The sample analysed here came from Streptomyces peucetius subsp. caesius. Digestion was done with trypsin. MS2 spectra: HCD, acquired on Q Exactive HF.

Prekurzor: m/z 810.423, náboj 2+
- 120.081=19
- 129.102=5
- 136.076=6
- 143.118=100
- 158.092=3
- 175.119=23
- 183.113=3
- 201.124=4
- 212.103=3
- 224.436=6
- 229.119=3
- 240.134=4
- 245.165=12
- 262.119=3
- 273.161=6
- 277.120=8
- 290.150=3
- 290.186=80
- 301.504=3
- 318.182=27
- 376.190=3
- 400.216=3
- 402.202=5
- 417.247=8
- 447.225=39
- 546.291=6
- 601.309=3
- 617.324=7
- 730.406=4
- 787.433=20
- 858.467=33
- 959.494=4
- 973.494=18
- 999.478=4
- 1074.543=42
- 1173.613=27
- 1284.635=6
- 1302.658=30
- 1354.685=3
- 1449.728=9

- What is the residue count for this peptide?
  It contains 14 residues.

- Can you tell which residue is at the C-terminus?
  It is arginine (R).

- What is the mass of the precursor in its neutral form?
  1618.831 Da, calculated as (m/z − 1.00728) × 2.

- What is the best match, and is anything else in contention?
  * [Carbamidomethyl]-LFEVTDAGLAELER 85%

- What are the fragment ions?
  - 120.081: immonium F
- 143.118: a1
- 158.092: y1-NH3
- 175.119: y1
- 183.113: int(VT-H2O)
- 201.124: int(VT)
- 229.119: int(EV)
- 277.120: int(FE)
- 290.186: a2
- 318.182: b2
- 376.190: int(FEV)
- 400.216: y3-NH3
- 417.247: y3
- 447.225: b3
- 546.291: b4
- 617.324: y5
- 730.406: y6
- 787.433: y7
- 858.467: y8
- 973.494: y9
- 1074.543: b10
- 1173.613: y11
- 1284.635: y12-H2O
- 1302.658: y12
- 1449.728: y13

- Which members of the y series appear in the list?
  y1, y3, y5, y6, y7, y8, y9, y11, y12 and y13.

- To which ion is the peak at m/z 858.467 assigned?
  m/z: 858.467 | Ion: y8 | Description: the last 8 residues (AGLAELER), charge 1+

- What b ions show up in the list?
  b2, b3, b4 and b10.